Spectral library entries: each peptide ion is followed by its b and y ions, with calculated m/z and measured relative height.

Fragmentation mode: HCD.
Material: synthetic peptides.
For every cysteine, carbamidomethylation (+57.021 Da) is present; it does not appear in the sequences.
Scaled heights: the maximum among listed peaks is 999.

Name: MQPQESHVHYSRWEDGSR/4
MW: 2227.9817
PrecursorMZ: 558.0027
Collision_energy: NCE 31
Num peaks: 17
175.119 20 y1
260.106 140 b2
319.172 80 y3
431.530 20 y10 3+
539.250 30 y13 3+
578.263 40 y9 2+
582.264 30 y14 3+
619.275 130 b10 2+
624.951 30 y15 3+
646.792 90 y10 2+
657.302 999 y16 3+
696.326 50 y11 2+
764.856 40 y12 2+
808.372 100 y13 2+
872.893 190 y14 2+
936.922 60 y15 2+
937.420 80 b8

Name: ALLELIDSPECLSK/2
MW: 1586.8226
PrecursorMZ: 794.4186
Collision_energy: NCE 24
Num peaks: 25
147.113 40 y1
185.128 240 b2
234.145 140 y2
298.213 260 b3
347.229 40 y3
427.255 490 b4
507.260 60 y4
540.339 569 b5
581.295 30 y10 2+
636.302 10 y5
645.816 30 y11 2+
653.423 210 b6
702.358 110 y12 2+
733.355 350 y6
768.450 80 b7
820.387 440 y7
855.482 70 b8
935.414 999 y8
1048.498 759 y9
1161.582 410 y10
1241.608 20 b11
1290.625 240 y11
1354.692 20 b12
1403.709 70 y12
1441.724 10 b13

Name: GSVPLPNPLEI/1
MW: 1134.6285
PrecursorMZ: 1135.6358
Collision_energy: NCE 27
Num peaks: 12
261.145 20 y2
341.182 40 b4
454.266 40 b5
471.281 370 y4
585.324 20 y5
665.362 100 b7
682.377 999 y6
795.461 30 y7
875.499 70 b9
892.514 659 y8
991.582 60 y9
1004.541 90 b10

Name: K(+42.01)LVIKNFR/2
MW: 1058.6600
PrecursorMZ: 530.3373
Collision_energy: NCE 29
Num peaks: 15
175.119 80 y1
282.666 10 y4 2+
284.197 500 b2
322.187 40 y2
339.208 20 y5 2+
383.265 400 b3
388.742 210 y6 2+
436.230 170 y3
445.285 170 y7 2+
496.349 50 b4
564.325 430 y4
677.409 669 y5
776.478 999 y6
885.556 10 b7
889.562 150 y7

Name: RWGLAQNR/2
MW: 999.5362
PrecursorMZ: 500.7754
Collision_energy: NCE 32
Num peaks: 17
175.119 769 y1
257.150 20 b4 2+
289.162 60 y2
292.669 40 b5 2+
343.188 90 b2
356.698 20 b6 2+
400.209 120 b3
417.220 50 y3
422.725 40 y7 2+
488.258 130 y4
513.293 410 b4
584.330 490 b5
601.342 130 y5
658.363 549 y6
712.389 370 b6
826.432 300 b7
844.442 999 y7

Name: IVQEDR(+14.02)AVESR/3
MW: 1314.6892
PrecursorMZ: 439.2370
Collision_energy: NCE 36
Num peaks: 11
175.119 220 y1
213.160 90 b2
262.151 799 y2
366.212 360 y6 2+
391.194 130 y3
423.725 280 y7 2+
488.246 200 y8 2+
490.262 110 y4
552.276 999 y9 2+
561.299 250 y5
601.810 759 y10 2+

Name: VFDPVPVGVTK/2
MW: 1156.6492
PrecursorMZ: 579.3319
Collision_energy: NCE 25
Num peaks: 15
247.144 400 b2
350.224 20 y7 2+
362.171 519 b3
398.750 300 y8 2+
404.250 20 y4
456.263 200 y9 2+
459.224 30 b4
529.798 30 y10 2+
558.292 60 b5
600.372 440 y6
699.440 50 y7
796.493 999 y8
910.503 10 b9
911.520 929 y9
1058.588 80 y10

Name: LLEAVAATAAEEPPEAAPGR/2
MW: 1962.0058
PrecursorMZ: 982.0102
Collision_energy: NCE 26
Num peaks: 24
227.175 40 b2
329.193 310 y3
356.218 40 b3
400.230 100 y4
427.255 120 b4
471.267 50 y5
526.324 70 b5
597.361 150 b6
668.398 120 b7
697.363 30 y7
769.445 70 b8
794.416 999 y8
840.483 80 b9
911.520 60 b10
923.458 220 y9
1040.562 50 b11
1052.501 260 y10
1123.538 500 y11
1169.605 80 b12
1194.575 330 y12
1295.623 390 y13
1366.660 310 y14
1437.697 330 y15
1536.765 40 y16